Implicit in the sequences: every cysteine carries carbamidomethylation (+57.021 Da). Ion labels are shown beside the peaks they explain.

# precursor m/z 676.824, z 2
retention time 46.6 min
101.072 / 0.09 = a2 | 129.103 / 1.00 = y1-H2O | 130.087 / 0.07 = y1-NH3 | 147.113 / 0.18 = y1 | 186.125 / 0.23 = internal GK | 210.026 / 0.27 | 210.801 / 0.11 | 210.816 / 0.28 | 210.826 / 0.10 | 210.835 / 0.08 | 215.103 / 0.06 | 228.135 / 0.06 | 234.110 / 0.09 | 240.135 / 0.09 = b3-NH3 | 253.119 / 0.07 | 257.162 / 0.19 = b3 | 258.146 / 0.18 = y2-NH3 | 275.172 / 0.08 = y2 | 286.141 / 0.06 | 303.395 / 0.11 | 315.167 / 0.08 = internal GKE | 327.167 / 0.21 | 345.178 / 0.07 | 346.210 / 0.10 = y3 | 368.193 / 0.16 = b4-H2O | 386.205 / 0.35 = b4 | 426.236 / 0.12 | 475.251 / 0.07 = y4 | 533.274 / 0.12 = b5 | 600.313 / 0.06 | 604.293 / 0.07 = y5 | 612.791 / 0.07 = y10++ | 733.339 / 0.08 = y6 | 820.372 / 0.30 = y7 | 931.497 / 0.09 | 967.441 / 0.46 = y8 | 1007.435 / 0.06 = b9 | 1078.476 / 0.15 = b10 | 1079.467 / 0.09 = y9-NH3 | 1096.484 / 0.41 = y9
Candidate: AGKEFSEEEAQK [near certain]
Modifications: none
Formula: C57H89N15O23
Share of listed intensity explained: 72%
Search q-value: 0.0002

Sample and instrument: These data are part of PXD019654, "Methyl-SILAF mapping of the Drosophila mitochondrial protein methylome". Taxonomy: Drosophila melanogaster. Proteins were cut into peptides with trypsin. Frag. method: HCD.